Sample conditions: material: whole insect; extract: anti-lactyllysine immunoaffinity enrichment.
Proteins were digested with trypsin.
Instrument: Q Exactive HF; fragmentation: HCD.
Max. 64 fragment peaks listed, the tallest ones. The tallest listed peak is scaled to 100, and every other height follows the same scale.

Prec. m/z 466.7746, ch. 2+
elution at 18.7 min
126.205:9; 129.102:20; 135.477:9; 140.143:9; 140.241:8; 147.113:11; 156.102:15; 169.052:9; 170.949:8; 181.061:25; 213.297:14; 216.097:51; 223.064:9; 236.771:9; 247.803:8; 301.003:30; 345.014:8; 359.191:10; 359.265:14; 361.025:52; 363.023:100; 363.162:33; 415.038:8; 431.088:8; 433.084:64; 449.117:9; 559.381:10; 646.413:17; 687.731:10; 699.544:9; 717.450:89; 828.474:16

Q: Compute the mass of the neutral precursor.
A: 931.535 Da, the result of (m/z minus 1.00728) times 2.

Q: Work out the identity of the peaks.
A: 129.102 is y1-H2O; 147.113 is y1; 216.097 is b2; 359.191 is int(ASK(lac)); 359.265 is y3; 559.381 is y4; 646.413 is y5; 717.450 is y6; 828.474 is y7-NH3

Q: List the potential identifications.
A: SQASK(lac)VLK 0.90

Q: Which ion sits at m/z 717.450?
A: The signal at m/z 717.450 corresponds to y6, namely the last 6 residues (ASKVLK), charge 1+.

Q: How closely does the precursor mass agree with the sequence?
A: +0.9 ppm, based on a calculated m/z of 466.7742.

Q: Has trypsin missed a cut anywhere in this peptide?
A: None.

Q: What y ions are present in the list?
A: y1, y3, y4, y5 and y6.